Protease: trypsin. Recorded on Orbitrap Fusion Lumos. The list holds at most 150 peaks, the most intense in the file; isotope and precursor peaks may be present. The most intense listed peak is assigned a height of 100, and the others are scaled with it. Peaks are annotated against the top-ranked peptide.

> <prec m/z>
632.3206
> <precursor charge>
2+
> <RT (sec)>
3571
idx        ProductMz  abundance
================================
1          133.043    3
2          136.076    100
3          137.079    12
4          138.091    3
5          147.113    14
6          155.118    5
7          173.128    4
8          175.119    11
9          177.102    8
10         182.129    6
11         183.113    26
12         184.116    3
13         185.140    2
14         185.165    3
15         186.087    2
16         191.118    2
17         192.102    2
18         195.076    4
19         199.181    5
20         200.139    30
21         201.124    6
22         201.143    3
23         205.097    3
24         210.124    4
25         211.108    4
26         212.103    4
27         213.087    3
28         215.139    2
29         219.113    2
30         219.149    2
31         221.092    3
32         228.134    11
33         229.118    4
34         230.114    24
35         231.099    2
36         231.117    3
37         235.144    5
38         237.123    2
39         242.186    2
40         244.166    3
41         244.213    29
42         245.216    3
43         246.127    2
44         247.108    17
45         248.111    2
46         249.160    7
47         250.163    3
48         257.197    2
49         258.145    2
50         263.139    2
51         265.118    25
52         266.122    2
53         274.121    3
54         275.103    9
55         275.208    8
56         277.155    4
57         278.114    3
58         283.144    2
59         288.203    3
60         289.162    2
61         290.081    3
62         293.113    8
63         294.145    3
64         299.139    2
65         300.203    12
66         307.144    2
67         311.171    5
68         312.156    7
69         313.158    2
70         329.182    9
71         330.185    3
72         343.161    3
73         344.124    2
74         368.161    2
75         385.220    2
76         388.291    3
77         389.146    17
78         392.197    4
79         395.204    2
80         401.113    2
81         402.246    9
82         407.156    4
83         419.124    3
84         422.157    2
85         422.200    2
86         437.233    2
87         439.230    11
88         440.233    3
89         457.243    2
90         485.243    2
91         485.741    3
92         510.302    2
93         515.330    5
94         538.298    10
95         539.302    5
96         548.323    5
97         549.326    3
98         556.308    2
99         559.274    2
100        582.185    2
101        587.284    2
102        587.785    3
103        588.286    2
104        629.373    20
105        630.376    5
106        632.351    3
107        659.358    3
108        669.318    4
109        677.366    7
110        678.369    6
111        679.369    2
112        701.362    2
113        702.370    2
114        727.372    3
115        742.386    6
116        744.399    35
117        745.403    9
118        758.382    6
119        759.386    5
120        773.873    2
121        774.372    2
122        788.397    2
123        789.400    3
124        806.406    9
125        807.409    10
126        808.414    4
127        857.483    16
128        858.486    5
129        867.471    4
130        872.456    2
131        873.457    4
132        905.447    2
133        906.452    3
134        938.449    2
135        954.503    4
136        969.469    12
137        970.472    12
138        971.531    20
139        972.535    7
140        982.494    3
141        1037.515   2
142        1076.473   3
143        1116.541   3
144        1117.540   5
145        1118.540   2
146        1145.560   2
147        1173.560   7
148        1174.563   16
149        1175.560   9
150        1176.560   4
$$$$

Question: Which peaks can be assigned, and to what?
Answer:
ion	m/z
y1	175.119
y2	288.203
y3	402.246
y4	515.330
y5	629.373
y6	744.399
y7	857.483
y8	971.531
b2	293.113
b3	407.156
y3-NH3	385.220
y6-NH3	727.372
y8-NH3	954.503
b2-H2O	275.103
b3-H2O	389.146
a2	265.118
internal NLD	343.161
Imm-Y	136.076
Imm-Y+i	137.079
a2+i	266.122
y5+i	630.376
y6+i	745.403
y7+i	858.486
y8+i	972.535

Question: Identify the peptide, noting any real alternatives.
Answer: EYNLDNINIR
Assignment confidence: 0.99
Further peaks fit a co-eluting peptide: QVTQVYGFYEEC[Carbamidomethyl]IKK (3+), giving y1 147.113, b2 228.134, y2 275.208, b3 329.182, y3 388.291, b4 457.243, y4 548.323, b5 556.308, y5 677.366, y6 806.406, y7 969.469, y8 1116.541, y9 1173.560